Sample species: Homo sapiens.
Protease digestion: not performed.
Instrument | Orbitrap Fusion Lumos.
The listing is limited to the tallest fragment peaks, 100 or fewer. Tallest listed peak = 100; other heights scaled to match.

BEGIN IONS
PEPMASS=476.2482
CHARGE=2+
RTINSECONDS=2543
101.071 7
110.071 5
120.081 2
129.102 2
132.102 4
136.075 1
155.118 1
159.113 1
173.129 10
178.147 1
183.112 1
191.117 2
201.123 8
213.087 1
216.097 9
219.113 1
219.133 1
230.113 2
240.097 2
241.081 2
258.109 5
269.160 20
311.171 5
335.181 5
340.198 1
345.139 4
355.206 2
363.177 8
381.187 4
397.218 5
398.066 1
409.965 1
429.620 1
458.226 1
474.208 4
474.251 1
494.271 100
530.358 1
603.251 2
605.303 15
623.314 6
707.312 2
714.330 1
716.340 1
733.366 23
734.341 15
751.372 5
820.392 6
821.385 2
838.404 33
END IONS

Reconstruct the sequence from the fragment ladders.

Precursor: m/z 476.2482; charge: 2+; neutral mass: 950.482 Da.

y ions, from the C-terminus, starting at water plus a proton (19.018):
y1 132.102: +113.084 = L/I
y2 269.160: +137.058 = H
y3 340.198: +71.038 = A
y4 397.218: +57.020 = G
y5 494.271: +97.053 = P
y6 623.314: +129.043 = E
y7 751.372: +128.058 = Q
y8 838.404: +87.032 = S
Going from the last y ion to the whole peptide (MH+): 113.09 = L/I

Series: b; read from: N-terminus; start: a proton (1.007):
b2 201.123: +200.116 = a gap that fits L/I + S, or T + V (order open)
b4 458.226: +257.103 = a gap that fits A + W, or E + Q (order open)
b(n) 820.392: +362.166 = unidentified residues
Subtract the last b ion from the whole peptide (MH+, less water): 113.09 = L/I

Matched to LSQEPGAHL, 950.482 Da calc. Note that the steps do not separate L from I.

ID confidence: 99%
Fragment assignments: Q immonium = 101.071; H immonium = 110.071; y1 = 132.102; a2 = 173.129; b2-H2O = 183.112; b2 = 201.123; SQ internal = 216.097; QE-CO internal = 230.113; QE-H2O internal = 240.097; QE internal = 258.109; y2 = 269.160; b3-H2O = 311.171; y3 = 340.198; SQE internal = 345.139; PGAH internal = 363.177; y4 = 397.218; b4 = 458.226; y5 = 494.271; y6-H2O = 605.303; y6 = 623.314; y7-H2O = 733.366; y7-NH3 = 734.341; y7 = 751.372; b8 = 820.392; y8-NH3 = 821.385; y8 = 838.404